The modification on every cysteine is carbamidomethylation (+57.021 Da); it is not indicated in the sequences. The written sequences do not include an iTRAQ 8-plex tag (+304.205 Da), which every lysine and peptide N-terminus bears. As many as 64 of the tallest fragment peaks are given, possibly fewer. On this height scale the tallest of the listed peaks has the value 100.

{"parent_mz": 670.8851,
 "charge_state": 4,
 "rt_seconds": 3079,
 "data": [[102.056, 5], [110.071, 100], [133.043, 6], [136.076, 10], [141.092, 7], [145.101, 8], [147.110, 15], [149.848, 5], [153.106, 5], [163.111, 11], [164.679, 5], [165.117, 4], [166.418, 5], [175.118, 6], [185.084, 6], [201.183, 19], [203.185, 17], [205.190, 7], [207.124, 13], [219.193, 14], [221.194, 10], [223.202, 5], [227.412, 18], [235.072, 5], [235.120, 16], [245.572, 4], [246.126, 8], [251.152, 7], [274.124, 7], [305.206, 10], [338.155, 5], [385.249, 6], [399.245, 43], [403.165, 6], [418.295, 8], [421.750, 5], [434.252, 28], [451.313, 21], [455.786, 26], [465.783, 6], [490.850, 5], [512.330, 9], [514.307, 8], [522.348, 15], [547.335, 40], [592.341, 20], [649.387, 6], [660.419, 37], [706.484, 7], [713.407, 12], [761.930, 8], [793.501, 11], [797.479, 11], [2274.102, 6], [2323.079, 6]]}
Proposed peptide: EIIHLLCIEPMPHSAIAK (confidence 99%)
Modified residues: only the fixed ones
Elemental formula: C107[13C]14H202N30[15N]2O31S2
Bond coverage: 15 of 17
Order not shown by the fragments: I8-E9, A15-I16
Fragment ions: 102.056 [imm E], 110.071 [imm H], 133.043 [imm C(cam)], 399.245 [b4^2], 403.165 [internal CIE], 434.252 [b1], 451.313 [y1], 455.786 [b5^2], 465.783 [y6^2], 512.330 [b6^2], 514.307 [y7^2], 522.348 [y2], 547.335 [b2], 592.341 [b7^2], 660.419 [b3], 706.484 [y4], 713.407 [b9^2], 761.930 [b10^2], 793.501 [y5], 797.479 [b4]

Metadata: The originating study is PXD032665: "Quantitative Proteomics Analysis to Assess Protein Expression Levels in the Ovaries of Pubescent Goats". This sample is of Capra hircus origin. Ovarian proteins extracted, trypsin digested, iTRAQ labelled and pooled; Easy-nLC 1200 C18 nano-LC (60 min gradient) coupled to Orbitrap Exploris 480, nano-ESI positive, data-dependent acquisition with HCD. Recorded for this sample: strain: Anhui white goat; material: ovary; itraq mix: prepubertal and pubertal ovaries. Enzymatic digestion was performed using trypsin.